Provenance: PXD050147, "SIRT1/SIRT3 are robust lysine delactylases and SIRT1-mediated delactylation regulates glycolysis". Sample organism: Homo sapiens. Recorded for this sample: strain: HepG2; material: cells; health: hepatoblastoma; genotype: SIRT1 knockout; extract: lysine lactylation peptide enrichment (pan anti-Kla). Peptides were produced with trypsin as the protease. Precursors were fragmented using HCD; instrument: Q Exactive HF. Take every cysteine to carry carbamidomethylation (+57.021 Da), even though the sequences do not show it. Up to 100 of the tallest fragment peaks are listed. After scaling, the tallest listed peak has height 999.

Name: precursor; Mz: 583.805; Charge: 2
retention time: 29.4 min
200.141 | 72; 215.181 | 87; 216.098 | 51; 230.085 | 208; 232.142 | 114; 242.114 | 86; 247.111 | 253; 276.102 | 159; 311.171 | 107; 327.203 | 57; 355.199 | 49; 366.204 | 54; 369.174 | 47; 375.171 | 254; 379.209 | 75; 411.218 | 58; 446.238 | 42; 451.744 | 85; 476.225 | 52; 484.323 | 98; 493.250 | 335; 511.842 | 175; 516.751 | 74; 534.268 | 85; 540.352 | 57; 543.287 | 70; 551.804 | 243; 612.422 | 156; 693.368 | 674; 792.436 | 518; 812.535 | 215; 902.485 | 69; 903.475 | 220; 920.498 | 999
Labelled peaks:
920.50: y7
693.37: y5
792.44: y6
493.25: y4
375.17: b3
247.11: b2
551.80: precursor-CH4SO^2
903.48: y7-NH3
276.10: internal M(+15.99)Q
232.14: y2
311.17: b3-CH4SO
534.27: y8^2
379.21: y3
476.23: y4-NH3
Potential peptides: {"VM(+15.99)QVK(+72.02)NFGR": "90%"}
Theoretical neutral mass: 1165.5914 Da | Intensity explained: 69% | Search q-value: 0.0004 | From protein: Microfibrillar-associated protein 1 (MFAP1, P55081) | Location: 377-385 | Species: Homo sapiens | Precursor neutral mass: 1165.595 Da | Order not shown by the fragments: G8-R9